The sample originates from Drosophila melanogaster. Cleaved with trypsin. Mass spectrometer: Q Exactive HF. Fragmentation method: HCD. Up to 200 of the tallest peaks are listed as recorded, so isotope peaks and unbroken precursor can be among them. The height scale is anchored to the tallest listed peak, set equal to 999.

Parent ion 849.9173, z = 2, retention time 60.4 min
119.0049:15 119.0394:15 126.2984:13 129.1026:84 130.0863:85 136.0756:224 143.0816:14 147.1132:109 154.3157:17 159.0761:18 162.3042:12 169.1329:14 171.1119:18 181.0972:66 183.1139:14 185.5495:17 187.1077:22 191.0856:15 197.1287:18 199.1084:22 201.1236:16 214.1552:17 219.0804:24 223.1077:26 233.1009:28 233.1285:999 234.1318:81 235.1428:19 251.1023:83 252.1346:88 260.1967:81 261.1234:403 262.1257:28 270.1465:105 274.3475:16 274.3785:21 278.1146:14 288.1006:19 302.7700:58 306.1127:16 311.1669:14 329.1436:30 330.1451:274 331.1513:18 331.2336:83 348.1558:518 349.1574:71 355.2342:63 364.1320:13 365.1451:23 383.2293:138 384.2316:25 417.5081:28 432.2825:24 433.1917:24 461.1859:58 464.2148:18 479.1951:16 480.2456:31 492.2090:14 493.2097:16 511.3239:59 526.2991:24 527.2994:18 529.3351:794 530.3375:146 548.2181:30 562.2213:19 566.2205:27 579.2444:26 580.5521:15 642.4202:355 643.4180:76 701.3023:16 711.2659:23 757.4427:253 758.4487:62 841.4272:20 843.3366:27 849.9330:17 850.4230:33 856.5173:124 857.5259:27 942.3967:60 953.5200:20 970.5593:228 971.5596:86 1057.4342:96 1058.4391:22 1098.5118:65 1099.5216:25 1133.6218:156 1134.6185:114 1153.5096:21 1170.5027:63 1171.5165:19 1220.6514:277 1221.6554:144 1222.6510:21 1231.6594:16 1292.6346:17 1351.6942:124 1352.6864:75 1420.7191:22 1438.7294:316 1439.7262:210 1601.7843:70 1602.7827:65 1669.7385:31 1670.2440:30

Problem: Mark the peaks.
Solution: 147.1132 [y1 +K], 260.1967 [y2 +I], 331.2336 [y3 +A], 432.2825 [y4 +T], 529.3351 [y5 +P], 642.4202 [y6 +L], 757.4427 [y7 +D], 856.5173 [y8 +V], 970.5593 [y9 +N], 1133.6218 [y10 +Y], 1220.6514 [y11 +S], 1351.6942 [y12 +M], 1438.7294 [y13 +S], 1601.7843 [y14 +Y], 261.1234 [b2 +PY], 348.1558 [b3 +S], 479.1951 [b4 +M], 843.3366 [b7 +SYN], 942.3967 [b8 +V], 1057.4342 [b9 +D], 1170.5027 [b10 +L], 129.1026 [y1-H2O], 130.0863 [y1-NH3], 511.3239 [y5-H2O], 953.5200 [y9-NH3], 1420.7191 [y13-H2O], 330.1451 [b3-H2O], 461.1859 [b4-H2O], 548.2181 [b5-H2O], 233.1285 [a2], 171.1119 [PT-CO internal], 181.0972 [PT-H2O internal], 191.0856 [SM-CO internal], 199.1084 [PT internal], 219.0804 [SM internal], 223.1077 [YS-CO internal], 251.1023 [YS internal], 252.1346 [PTA-H2O internal], 270.1465 [PTA internal], 278.1146 [YN internal], 288.1006 [SMS-H2O internal], 306.1127 [SMS internal], 329.1436 [NVD internal], 365.1451 [SYN internal], 383.2293 [LPTA internal], 464.2148 [SYNV internal], 492.2090 [YNVD internal], 136.0756 [imm(Y)], 234.1318 [a2 isotope], 262.1257 [b2 isotope], 331.1513 [b3-H2O isotope], 349.1574 [b3 isotope], 384.2316 [LPTA internal isotope], 530.3375 [y5 isotope], 643.4180 [y6 isotope], 758.4487 [y7 isotope], 857.5259 [y8 isotope], 971.5596 [y9 isotope], 1058.4391 [b9 isotope], 1134.6185 [y10 isotope], 1221.6554 [y11 isotope], 1222.6510 [y11 2nd isotope], 1352.6864 [y12 isotope], 1439.7262 [y13 isotope], 1602.7827 [y14 isotope]

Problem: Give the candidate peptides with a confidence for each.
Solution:
1. PYSMSYNVDLPTAIK, 0.90

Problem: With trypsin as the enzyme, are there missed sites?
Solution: None.

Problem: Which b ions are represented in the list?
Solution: b2, b3, b4, b7, b8, b9 and b10.

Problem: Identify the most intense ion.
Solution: Ion a2 is the peak at m/z 233.1285: the first 2 residues (PY), charge 1+, minus CO.

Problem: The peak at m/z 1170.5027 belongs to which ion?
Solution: m/z 1170.5027, ion b10, the first 10 residues (PYSMSYNVDL), charge 1+.